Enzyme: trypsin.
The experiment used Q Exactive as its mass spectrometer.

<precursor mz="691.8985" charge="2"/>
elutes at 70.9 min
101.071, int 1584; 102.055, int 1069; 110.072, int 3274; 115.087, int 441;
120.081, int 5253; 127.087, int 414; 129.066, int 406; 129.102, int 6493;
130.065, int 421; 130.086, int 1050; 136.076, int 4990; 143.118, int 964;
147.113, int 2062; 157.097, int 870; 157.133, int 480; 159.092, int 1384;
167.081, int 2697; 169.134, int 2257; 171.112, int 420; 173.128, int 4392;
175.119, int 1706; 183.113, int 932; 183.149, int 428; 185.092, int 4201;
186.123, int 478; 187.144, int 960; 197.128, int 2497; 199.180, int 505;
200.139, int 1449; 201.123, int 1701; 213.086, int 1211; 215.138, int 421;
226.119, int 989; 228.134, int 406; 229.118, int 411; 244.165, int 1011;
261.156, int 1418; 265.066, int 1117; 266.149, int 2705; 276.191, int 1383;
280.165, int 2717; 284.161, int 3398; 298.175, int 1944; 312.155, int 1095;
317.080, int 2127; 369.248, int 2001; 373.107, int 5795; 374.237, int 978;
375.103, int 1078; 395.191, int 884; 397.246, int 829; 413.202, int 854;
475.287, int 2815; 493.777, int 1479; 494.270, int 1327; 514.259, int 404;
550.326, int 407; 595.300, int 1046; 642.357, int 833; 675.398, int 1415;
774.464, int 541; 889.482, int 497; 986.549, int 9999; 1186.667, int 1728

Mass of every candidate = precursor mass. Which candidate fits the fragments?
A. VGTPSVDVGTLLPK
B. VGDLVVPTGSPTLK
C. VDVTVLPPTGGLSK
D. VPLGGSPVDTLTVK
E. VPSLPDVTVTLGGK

E
b and y ions that find a matching peak: 4 for A, 3 for B, 2 for C, 4 for D and 15 for E.

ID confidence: 99%
Peak identities: y1-H2O = 129.102, y1-NH3 = 130.086, y1 = 147.113, a2 = 169.134, y2-H2O = 186.123, b2 = 197.128, int(LGG) = 228.134, y3 = 261.156, b3-H2O = 266.149, int(PSL-H2O) = 280.165, b3 = 284.161, int(PSL) = 298.175, int(PDV) = 312.155, a4 = 369.248, y4 = 374.237, b4 = 397.246, int(SLPD) = 413.202, y5 = 475.287, y10 2+ = 493.777, y11 2+ = 550.326, y13 2+ = 642.357, y7 = 675.398, y8 = 774.464, y9 = 889.482, y10 = 986.549, y12 = 1186.667